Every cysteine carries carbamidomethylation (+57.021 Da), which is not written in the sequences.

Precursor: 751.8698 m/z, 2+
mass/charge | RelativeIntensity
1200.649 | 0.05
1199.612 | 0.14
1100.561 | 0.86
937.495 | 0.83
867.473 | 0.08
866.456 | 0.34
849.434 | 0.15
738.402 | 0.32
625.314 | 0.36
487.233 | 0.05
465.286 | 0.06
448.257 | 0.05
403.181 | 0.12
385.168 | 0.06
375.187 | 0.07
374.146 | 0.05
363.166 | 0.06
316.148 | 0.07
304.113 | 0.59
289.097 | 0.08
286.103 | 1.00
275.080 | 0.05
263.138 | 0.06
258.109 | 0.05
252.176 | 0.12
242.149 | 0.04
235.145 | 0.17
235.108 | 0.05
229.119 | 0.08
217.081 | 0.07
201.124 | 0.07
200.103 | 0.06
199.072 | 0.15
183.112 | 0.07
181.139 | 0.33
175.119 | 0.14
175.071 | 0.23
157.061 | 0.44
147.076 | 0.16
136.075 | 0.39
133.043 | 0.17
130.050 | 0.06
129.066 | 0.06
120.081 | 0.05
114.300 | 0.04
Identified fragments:
b3-H2O+: 286.103
y9+: 1100.561
y8+: 937.495
b3+: 304.113
b2-H2O+: 157.061
immonium Y: 136.075
y5+: 625.314
y7+: 866.456
y1+: 181.139
y6+: 738.402
b2+: 175.071
VY-CO internal: 235.145
immonium C(cam): 133.043
a2+: 147.076
SE-H2O internal: 199.072
y7-NH3+: 849.434
b4+: 403.181
y2+: 252.176
EV internal: 229.119
SE internal: 217.081
SEV internal: 316.148
a4+: 375.187
EV-CO internal: 201.124
b4-H2O+: 385.168
YAQ internal: 363.166
AQ internal: 200.103
VY internal: 263.138
y4+: 465.286
y4-NH3+: 448.257
CN internal: 275.080
CNV internal: 374.146
LCNV internal: 487.233
YA internal: 235.108
QL internal: 242.149
Match: SSEVYAQLCNVAR[Label:13C(6)] (very high)
Formula: C56[13C]6H101N19O22S
Theoretical neutral mass: 1501.7291 Da
Matched intensity: 91%
Source protein: Latent-transforming growth factor beta-binding protein 2 (LTBP2, Q14767)
Location: 1628-1640
Taxon: Homo sapiens
Order not shown by the fragments: N10-V11

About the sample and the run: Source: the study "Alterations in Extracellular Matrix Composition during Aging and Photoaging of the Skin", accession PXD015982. Sample organism: Homo sapiens. Sample conditions: material: skin, hip; extract: cellular fraction (NaCl/CHAPS). Peptides were produced with trypsin as the protease. Source instrument: LTQ Orbitrap Velos.